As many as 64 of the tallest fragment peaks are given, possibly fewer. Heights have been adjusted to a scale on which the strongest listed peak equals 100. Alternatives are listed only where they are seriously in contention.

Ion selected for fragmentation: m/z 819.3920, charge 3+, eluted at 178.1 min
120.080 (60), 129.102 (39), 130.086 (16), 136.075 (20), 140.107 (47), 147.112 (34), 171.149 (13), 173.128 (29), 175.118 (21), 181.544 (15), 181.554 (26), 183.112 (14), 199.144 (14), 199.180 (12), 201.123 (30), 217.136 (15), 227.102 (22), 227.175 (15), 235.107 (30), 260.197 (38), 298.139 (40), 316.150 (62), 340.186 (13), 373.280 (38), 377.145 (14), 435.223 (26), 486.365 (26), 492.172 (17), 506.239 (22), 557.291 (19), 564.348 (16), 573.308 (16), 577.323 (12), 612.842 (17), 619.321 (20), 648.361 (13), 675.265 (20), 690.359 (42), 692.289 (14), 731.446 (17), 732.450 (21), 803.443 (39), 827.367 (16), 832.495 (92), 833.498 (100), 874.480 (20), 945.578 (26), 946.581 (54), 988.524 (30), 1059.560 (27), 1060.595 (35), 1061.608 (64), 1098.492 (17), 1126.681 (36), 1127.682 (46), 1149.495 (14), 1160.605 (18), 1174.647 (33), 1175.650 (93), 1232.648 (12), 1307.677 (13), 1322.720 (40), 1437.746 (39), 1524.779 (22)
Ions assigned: imm F (120.080), y6+ (690.359), y7+ (803.443), y9+ (988.524), y10+ (1059.560), y4+ (506.239), y1+ (175.118), y5+ (619.321), y8+ (874.480), y11+ (1160.605), b14++ (827.367), b9+ (1149.495), y12+ (1307.677)
Rank 1: GM(+15.99)TK(+56.03)EEC(+57.02)LQFTANALALAMER
Chance of being right: 90%
Calculated mass: 2455.1546 Da
Matched intensity: 18%
Backbone bonds with an ion: 10 of 20
Protein match: Proteasome subunit beta type-6 (PSMB6, P28072)
Precursor neutral mass: 2455.154 Da

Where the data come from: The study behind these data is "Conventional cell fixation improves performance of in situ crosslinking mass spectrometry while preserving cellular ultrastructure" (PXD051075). The study's record names Escherichia coli and Homo sapiens. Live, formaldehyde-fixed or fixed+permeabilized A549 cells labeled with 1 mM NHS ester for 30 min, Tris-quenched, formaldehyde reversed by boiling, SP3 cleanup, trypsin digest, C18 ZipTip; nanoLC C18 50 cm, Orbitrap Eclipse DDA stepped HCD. The sample: strain: A549; material: cells; treatment: 4% formaldehyde fixation; dose: 1 mM labeling reagent; time: 30 min labeling; medium: Ham's F-12K with 10% FBS. The peptides result from digestion with trypsin. Recorded with HCD fragmentation (instrument: Orbitrap Eclipse).